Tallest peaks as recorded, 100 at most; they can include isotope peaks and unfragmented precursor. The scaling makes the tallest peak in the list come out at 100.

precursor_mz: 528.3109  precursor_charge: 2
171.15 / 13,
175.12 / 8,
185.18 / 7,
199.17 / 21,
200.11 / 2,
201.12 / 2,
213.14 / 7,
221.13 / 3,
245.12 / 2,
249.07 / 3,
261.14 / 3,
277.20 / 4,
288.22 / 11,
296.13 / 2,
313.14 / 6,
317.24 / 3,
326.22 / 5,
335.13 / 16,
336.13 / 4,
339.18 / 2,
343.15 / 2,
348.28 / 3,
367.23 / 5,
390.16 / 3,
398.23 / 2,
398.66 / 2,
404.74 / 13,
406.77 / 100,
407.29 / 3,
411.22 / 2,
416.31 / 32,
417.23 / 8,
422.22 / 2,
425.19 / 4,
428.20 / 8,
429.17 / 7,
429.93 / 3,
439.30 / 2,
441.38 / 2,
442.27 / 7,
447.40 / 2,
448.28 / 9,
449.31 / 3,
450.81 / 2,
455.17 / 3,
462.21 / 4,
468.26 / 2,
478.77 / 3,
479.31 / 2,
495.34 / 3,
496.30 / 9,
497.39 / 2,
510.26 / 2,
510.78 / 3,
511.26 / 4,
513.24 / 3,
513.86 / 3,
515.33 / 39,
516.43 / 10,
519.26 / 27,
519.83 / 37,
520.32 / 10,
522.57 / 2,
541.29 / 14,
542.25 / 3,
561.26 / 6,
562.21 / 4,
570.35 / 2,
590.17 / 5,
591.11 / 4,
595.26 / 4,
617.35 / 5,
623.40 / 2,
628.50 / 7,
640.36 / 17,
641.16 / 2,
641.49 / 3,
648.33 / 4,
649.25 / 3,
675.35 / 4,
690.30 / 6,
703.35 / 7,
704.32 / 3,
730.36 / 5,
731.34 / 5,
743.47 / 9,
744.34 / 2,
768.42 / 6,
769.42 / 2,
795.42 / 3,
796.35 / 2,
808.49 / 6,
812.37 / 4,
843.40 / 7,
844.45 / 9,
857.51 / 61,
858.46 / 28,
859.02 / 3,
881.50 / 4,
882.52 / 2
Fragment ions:
y1: 175.12
y2: 288.22
y3: 416.31
y4: 515.33
y5: 628.50
y6: 743.47
y7: 857.51
b2: 199.17
b3: 313.14
b4: 428.20
b5: 541.29
b6: 640.36
b7: 768.42
b8: 881.50
y3-H2O: 398.23
b3-NH3: 296.13
b4-NH3: 411.22
a2: 171.15
prec-H2O++: 519.26
y3 isotope: 417.23
y4 isotope: 516.43
b5 isotope: 542.25
y6 isotope: 744.34
b7 isotope: 769.42
y7 isotope: 858.46
b8 isotope: 882.52
Candidates, best first:
#1 VVNDLVQLR - high
Formula: C46H82N14O14; Calculated mass: 1054.6135 Da; Mass error: -5.9 ppm; Explained intensity: 44%; Backbone bonds with an ion: 7 of 8; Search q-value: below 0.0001; Protein match: Ferrochelatase (AB1Y20_016543, A0AB34IDL7); Residues: 407-415; Protein's organism: Prymnesium parvum; Residues whose order the peaks leave open: none

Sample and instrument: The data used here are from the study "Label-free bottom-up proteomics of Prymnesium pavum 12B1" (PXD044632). Organism: Prymnesium parvum. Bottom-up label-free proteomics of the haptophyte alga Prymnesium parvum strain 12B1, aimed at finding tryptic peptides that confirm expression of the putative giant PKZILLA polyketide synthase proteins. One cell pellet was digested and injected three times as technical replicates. The sample: strain: 12B1; material: lyophilized cell pellet; extract: tryptic peptides (urea/SDS lysate). Digestion enzyme: trypsin. Acquisition: CID on Orbitrap Fusion. Fragment masses are of low resolution, good to about 0.5 m/z.